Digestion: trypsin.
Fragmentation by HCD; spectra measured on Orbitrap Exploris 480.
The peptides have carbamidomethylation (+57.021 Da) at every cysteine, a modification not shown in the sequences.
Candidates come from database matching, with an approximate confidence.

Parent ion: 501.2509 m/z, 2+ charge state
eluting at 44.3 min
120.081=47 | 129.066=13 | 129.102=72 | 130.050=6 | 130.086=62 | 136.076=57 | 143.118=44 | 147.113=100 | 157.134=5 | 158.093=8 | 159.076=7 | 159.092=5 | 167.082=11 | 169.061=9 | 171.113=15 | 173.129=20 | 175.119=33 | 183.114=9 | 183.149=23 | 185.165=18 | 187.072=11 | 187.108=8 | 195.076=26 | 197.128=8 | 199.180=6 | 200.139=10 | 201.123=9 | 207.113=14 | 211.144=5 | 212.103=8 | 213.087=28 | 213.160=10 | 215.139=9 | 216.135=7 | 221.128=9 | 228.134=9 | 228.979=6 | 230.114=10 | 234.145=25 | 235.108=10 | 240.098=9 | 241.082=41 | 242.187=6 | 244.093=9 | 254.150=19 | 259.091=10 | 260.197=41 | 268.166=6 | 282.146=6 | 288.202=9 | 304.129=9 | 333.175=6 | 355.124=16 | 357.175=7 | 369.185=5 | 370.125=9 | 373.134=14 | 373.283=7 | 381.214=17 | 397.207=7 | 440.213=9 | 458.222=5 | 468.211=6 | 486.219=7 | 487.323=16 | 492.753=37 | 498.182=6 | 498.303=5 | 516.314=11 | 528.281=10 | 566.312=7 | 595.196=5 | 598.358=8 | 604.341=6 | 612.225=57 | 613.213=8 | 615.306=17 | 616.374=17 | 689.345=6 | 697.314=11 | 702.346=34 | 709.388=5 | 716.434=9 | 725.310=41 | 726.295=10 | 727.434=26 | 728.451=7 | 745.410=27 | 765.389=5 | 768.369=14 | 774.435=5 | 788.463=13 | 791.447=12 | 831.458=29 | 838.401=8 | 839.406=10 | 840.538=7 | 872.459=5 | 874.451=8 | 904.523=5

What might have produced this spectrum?
EGISSFFSK, probability 99%

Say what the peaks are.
{"147.113": "y1", "129.102": "y1-H2O", "130.086": "y1-NH3", "120.081": "imm. F", "702.346": "y6", "234.145": "y2", "381.214": "y3", "187.072": "b2", "528.281": "y4", "169.061": "b2-H2O", "159.076": "a2", "216.135": "y2-H2O", "282.146": "b3-H2O", "872.459": "y8"}

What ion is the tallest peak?
For m/z 147.113, the assignment is y1: the last residue (K), charge 1+.

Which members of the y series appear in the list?
y1, y2, y3, y4, y6 and y8.

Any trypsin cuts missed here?
Missed sites: 0.